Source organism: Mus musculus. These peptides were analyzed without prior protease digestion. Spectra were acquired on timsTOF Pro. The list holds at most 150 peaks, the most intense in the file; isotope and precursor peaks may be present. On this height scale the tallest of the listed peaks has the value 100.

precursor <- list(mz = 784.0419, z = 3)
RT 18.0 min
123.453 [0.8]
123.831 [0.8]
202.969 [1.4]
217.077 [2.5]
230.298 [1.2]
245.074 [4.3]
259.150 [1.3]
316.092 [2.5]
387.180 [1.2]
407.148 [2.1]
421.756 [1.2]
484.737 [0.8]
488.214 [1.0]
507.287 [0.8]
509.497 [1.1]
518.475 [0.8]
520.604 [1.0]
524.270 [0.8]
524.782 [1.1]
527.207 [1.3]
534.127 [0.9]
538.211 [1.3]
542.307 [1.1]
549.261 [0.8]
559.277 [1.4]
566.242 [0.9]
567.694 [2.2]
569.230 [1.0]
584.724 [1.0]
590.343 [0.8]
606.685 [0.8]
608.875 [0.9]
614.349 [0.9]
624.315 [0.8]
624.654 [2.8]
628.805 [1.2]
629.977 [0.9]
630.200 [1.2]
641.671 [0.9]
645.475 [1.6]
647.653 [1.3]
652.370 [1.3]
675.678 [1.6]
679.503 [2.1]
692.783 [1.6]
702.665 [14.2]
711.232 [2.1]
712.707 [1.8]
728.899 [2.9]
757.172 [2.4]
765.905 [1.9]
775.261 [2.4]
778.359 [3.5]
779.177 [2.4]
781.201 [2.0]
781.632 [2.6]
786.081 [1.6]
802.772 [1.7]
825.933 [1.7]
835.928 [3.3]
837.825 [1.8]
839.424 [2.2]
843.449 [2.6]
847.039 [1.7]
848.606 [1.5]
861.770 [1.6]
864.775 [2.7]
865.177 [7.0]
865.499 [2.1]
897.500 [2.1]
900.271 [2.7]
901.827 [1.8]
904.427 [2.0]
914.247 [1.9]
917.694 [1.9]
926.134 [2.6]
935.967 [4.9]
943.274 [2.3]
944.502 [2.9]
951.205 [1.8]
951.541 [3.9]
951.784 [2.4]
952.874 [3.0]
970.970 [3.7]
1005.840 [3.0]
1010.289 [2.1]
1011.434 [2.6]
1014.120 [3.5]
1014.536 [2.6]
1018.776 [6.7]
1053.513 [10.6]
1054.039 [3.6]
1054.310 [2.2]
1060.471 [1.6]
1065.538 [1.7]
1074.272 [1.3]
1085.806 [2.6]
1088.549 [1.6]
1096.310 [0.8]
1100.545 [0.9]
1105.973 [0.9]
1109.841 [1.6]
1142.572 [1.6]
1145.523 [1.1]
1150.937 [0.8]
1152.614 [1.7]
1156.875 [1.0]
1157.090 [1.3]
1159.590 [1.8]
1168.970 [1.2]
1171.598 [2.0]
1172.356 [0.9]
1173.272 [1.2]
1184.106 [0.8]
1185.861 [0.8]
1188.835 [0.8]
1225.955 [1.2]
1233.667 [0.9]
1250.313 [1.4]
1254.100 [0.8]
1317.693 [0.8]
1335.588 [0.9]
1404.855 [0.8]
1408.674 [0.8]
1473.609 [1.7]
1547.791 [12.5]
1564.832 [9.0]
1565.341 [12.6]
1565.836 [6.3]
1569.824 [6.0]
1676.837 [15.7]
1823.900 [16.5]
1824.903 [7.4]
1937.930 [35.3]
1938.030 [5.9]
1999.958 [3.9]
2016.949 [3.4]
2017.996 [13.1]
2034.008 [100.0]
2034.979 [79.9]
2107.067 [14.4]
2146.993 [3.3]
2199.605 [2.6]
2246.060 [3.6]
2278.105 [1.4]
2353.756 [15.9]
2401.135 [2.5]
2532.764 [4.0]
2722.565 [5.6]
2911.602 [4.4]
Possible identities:
#1 DEAPNFEANTTIGRIRFHDF - 90%
PTMs: none
Calculated monoisotopic mass: 2349.1138 Da
Matched intensity: 33%
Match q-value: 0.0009
Protein match: Peroxiredoxin-6 (Prdx6, O08709)
Location: 9-28
Measured neutral mass: 2349.104 Da
Order taken from the database: D1-E2, A8-I12, G13-F20
Identified fragments: 524.27 [y8²⁺], 1547.79 [y13], 1676.84 [y14], 1823.90 [y15], 1937.93 [y16], 2034.98 [y17], 1053.51 [y18²⁺], 245.07 [b2], 527.21 [b5], 2016.95 [y17-H2O], 2018.00 [y17-NH3], 217.08 [a2], 778.36 [precursor-NH3³⁺], 1824.90 [y15 M+1]